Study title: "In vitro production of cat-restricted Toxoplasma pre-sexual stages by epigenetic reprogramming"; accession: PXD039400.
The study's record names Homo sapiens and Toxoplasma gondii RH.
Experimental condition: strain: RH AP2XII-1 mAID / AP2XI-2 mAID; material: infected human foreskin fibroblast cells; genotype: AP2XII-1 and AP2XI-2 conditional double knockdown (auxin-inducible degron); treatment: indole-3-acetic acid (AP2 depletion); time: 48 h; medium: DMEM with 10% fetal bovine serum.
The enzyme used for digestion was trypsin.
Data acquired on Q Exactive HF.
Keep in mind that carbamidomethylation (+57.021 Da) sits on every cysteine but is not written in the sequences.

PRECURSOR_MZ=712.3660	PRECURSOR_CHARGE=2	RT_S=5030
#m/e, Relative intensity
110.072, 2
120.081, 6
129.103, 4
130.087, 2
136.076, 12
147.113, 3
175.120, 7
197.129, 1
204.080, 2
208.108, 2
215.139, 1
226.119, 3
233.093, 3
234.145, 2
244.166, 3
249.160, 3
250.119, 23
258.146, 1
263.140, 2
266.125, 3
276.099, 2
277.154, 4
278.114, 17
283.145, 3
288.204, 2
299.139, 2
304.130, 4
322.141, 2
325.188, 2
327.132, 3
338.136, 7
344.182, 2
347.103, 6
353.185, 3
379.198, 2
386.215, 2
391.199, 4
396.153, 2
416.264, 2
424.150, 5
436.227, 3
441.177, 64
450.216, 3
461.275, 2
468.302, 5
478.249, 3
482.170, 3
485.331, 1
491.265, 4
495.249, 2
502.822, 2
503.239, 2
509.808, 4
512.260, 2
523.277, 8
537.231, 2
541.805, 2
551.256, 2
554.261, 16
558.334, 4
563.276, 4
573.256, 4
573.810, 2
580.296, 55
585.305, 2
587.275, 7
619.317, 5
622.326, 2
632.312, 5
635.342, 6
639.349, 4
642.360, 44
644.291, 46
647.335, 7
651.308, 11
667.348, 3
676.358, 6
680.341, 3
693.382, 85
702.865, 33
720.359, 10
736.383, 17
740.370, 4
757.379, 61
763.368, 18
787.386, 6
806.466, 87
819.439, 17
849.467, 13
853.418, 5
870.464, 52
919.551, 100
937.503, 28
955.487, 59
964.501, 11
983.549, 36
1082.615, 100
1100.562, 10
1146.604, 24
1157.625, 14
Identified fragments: {"110.072": "imm(H)", "136.076": "imm(Y)", "175.120": "y1", "250.119": "a2", "278.114": "b2", "379.198": "y6²⁺", "386.215": "y3-CH4SO", "424.150": "b3-NH3", "441.177": "b3", "450.216": "y3", "523.277": "y4-CH4SO", "537.231": "b4-NH3", "554.261": "b4", "573.810": "y9²⁺", "580.296": "y5-CH4SO", "587.275": "y4", "639.349": "a5", "644.291": "y5", "667.348": "b5", "693.382": "y6-CH4SO", "757.379": "y6", "806.466": "y7-CH4SO", "819.439": "b7-H2O", "870.464": "y7", "919.551": "y8-CH4SO", "983.549": "y8", "1082.615": "y9-CH4SO", "1146.604": "y9"}
Match: NYYLILGHM(+15.99)QR [0.99]
PTMs: oxidation on M9 | Elemental formula: C64H98N18O17S | Precursor mass error: +6.8 ppm | Explained intensity: 65% | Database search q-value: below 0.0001 | Taxon: Toxoplasma gondii | Stretches of unproven order: N1-Y2, M9-Q10